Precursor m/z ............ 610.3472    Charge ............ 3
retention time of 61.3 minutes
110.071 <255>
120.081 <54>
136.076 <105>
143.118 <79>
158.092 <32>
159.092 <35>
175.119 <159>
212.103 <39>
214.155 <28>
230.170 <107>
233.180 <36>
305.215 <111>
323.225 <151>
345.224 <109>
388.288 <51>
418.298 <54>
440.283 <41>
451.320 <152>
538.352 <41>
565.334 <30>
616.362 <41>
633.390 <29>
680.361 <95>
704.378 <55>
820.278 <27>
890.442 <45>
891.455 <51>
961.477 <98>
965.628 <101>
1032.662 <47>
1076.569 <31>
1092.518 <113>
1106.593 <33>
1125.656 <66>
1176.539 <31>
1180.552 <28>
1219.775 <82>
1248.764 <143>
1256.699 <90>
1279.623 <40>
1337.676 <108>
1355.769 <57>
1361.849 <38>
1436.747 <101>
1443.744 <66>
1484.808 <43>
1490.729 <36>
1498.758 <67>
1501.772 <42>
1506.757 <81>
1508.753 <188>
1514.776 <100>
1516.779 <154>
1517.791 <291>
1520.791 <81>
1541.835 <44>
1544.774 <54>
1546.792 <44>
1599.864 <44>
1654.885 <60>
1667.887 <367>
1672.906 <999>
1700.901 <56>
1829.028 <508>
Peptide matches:
* [TMTpro]-K[TMTpro]MAGEMVEGLR (prob. 0.90)
Mods: a TMTpro tag on the N-terminus and a TMTpro tag on K1
Intensity explained: 23%
Bond coverage: 9 of 10
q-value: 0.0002
From protein: Fractalkine (Cx3cl1, O55145)
Taxon: Rattus norvegicus
Measured neutral mass: 1828.020 Da
Residues whose order the peaks leave open: G4-E5
Interpreted peaks:
158.092,y_1-17
175.119,y_1
305.215,whole tag
345.224,y_3
704.378,y_6
890.442,y_8
961.477,y_9
1092.518,y_10
1125.656,b_5
1256.699,b_6
1355.769,b_7
1484.808,b_8
1541.835,b_9
1829.028,precursor

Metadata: Sampled organism(s): Rattus norvegicus. The sample: material: hippocampus; time: young adult (8 weeks old at start); tmt mix: ethanol gavage and water gavage rats; fraction: 7. The proteins had been digested by trypsin. Instrument: Q Exactive HF.